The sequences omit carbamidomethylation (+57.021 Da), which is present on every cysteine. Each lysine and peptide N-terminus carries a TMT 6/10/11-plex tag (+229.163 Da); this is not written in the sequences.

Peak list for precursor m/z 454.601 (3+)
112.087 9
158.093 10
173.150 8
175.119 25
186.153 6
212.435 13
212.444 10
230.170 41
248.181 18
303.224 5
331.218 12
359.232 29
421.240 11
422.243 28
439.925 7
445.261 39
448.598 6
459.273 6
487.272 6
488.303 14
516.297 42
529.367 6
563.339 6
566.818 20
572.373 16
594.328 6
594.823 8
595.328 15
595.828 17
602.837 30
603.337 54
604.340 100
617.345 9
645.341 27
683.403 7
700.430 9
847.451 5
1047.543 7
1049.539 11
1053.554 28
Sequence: TNAEQGKR 0.99
Elemental formula: C51[13C]8H102N16[15N]2O18
Monoisotopic mass: 1360.7829 Da
Intensity explained: 41%
Observed mass: 1360.781 Da
Labelled peaks:
  175.119 y1
  359.232 y4(2+)
  459.273 y6(2+)
  331.218 b1
  445.261 b2
  516.297 b3
  645.341 b4
  158.093 y1-NH3
  572.373 y3-NH3
  700.430 y4-NH3
  303.224 a1
  488.303 a3
  617.345 a4
  448.598 p-H2O(3+)
  112.087 imm(R-NH3)
  230.170 intact tag

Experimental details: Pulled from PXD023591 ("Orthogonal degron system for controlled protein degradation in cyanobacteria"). Sample organism: Synechococcus elongatus PCC 7942 = FACHB-805. Sample conditions: strain: PCC 7942; method: TMT labelling, nanoLC-MS/MS Q Exactive HF-X, HCD DDA; mixed conditions: uninduced, 2 h induced, 4 h induced degron system (3 replicates each). Digest: trypsin.